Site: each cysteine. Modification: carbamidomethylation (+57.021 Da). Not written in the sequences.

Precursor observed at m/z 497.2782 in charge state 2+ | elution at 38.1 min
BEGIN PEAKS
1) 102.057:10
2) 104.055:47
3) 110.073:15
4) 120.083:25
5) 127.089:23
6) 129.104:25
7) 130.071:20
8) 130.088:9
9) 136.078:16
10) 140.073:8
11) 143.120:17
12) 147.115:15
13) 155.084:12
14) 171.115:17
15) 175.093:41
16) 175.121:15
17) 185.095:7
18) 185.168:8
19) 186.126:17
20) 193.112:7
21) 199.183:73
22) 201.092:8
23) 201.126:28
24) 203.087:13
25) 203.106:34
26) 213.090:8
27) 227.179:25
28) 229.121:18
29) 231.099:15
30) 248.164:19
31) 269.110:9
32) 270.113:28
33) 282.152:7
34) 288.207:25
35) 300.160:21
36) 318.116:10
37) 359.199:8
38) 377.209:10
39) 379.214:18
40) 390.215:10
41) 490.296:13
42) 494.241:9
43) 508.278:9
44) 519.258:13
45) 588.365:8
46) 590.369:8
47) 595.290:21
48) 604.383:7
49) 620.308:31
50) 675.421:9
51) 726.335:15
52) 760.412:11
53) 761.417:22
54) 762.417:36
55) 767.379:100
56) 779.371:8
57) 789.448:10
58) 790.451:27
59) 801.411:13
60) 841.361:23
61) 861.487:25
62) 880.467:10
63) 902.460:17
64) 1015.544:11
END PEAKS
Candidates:
- IIFTETNR 99%
Molecular formula: C44H72N12O14
Backbone bonds with an ion: 6 of 7
Source protein: ParB/Sulfiredoxin domain-containing protein (BTBSAS_110072, A0A2X0QEM9)
Protein positions: 88-95
Observed mass: 992.542 Da
Order taken from the database: T6-N7
Annotated peaks:
767.379	y6
199.183	a2
620.308	y5
227.179	b2
120.083	Imm-F
175.121	y1
519.258	y4
390.215	y3
102.057	Imm-E
880.467	y7
Probable co-eluting peptide: MADAIIETK (2+, m/z 496.27): y1 147.115, b2 203.087, y2 248.164, b3 318.116, y3 377.209, y4 490.296, y7 789.448

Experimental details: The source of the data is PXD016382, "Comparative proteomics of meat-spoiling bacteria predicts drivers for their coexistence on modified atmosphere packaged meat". The sample: material: bacterial cells; medium: meat simulation medium; time: exponential growth phase. Enzyme used for proteolysis: trypsin. Which instrument and fragmentation? Q Exactive HF-X and HCD.